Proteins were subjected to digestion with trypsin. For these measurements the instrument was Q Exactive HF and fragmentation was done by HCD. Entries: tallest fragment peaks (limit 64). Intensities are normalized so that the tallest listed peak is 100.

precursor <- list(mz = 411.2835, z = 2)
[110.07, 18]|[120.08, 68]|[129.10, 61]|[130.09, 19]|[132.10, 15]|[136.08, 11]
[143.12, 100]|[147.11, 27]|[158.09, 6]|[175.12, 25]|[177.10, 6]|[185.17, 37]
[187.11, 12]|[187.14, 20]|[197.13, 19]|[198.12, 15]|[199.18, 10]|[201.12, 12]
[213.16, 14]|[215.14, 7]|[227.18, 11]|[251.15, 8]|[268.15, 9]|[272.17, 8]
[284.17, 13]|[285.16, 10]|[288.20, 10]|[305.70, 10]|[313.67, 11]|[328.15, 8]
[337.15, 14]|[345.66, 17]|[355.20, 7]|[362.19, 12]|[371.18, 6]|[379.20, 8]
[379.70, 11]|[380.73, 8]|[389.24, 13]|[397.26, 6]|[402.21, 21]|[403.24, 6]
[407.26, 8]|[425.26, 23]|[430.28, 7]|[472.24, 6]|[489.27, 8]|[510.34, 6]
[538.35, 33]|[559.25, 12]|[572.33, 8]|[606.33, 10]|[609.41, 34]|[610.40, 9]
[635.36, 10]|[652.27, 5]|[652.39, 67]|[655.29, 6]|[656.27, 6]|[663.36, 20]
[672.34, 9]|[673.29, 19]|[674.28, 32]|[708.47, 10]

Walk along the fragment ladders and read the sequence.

Precursor neutral mass is 820.552 Da (m/z 411.2835, charge state 2+).

Start at 19.018 (water plus a proton) and follow the y series from the C-terminus:
y1 147.11: +128.09 = K
y2 284.17: +137.06 = H
y3 397.26: +113.09 = L/I
y4 510.34: +113.08 = L/I
y5 609.41: +99.07 = V
y6 708.47: +99.06 = V
From the final y ion to the full peptide (MH+): 113.09 = L/I

The matching sequence is IVVLLHK, which has a calculated mass of 820.553 Da. Note that the steps do not separate L from I.

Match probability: 0.99
Peak labels:
110.07  H immonium
129.10  y(1)-18
130.09  y(1)-17
147.11  y(1)
185.17  a(2)
213.16  b(2)
284.17  y(2)
397.26  y(3)
510.34  y(4)
609.41  y(5)
708.47  y(6)